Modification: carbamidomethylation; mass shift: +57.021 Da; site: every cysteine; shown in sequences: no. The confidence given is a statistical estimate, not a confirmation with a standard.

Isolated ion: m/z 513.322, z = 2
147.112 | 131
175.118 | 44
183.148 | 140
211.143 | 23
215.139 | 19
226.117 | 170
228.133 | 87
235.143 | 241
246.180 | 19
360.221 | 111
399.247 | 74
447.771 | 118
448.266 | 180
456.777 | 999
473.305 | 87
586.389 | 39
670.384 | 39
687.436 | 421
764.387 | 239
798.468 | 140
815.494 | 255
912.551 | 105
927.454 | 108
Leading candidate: LPQTLINVK
Match probability: 0.99
Runners-up: none
Modifications: none
Elemental formula: C47H84N12O13
Intensity explained: 82%
Cleavages seen: 8 of 8
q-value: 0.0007
Precursor neutral mass: 1024.629 Da
Fragment ions:
456.777  y8²⁺
687.436  y6
815.494  y7
448.266  y8-NH3²⁺
226.117  internal-PQ
798.468  y7-NH3
183.148  a2
147.112  y1
447.771  y8-H2O²⁺
360.221  y3
912.551  y8
473.305  y4
228.133  internal-IN
399.247  y7-H2O²⁺
586.389  y5
211.143  b2
215.139  internal-TL
246.180  y2

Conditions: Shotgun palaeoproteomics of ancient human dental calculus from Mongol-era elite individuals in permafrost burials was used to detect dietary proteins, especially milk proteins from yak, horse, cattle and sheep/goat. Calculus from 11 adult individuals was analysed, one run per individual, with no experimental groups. Conditions of this sample: organism: Homo sapiens; material: dental calculus (archaeological); extract: SP3 protein extraction, trypsin digest. The digestion used trypsin.